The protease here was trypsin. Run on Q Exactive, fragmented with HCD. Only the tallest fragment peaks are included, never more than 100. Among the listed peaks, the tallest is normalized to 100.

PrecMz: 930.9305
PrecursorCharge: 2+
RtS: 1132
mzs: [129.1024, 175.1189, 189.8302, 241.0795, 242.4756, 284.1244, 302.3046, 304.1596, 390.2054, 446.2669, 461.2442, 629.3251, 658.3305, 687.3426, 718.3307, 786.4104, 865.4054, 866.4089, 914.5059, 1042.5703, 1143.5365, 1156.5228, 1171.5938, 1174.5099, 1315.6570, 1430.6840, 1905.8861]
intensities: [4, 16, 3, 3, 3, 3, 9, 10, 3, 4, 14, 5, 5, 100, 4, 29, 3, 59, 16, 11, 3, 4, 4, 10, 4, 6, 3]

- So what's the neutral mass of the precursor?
  Multiplying (m/z − 1.00728) by 2 gives a neutral mass of 1859.846 Da.

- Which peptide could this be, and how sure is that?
  ATEEDGSEQKVPEATNR
Reliability: very strong

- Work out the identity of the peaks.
  175.1189 is y1, 284.1244 is b3-H2O, 390.2054 is y3, 461.2442 is y4, 658.3305 is y12++, 687.3426 is y6, 786.4104 is y7, 914.5059 is y8, 1042.5703 is y9, 1156.5228 is b11-H2O, 1171.5938 is y10, 1174.5099 is b11, 1315.6570 is y12, 1430.6840 is y13

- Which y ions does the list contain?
  y1, y3, y4, y6, y7, y8, y9, y10, y12 and y13.

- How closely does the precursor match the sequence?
  The theoretical m/z is 930.9321, which gives an error of -1.8 ppm.